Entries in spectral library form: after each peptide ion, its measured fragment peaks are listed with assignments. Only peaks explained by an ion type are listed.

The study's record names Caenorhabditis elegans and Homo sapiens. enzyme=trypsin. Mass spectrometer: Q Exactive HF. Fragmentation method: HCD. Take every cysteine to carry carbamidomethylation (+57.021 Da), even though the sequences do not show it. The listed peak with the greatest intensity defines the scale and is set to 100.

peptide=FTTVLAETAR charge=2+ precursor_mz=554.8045
m=84.0452 i=12 E-H2O immonium,
m=86.0971 i=100 L/I immonium,
m=102.0556 i=6 E immonium,
m=112.0872 i=6 R-NH3 immonium,
m=120.0811 i=35 F immonium,
m=158.0931 i=4 y1-NH3,
m=173.0925 i=6 int(TA),
m=173.1282 i=9 int(TV-CO),
m=175.1193 i=28 y1,
m=183.1134 i=4 int(TV-H2O),
m=201.1238 i=6 int(TV),
m=221.1285 i=19 a2,
m=231.1135 i=9 b2-H2O,
m=249.1237 i=5 b2,
m=332.1608 i=10 b3-H2O,
m=347.2028 i=4 y3,
m=476.2464 i=5 y4,
m=547.2865 i=14 y5,
m=660.3686 i=22 y6,
m=759.4410 i=6 y7,
m=860.4878 i=14 y8
Match confidence: 99%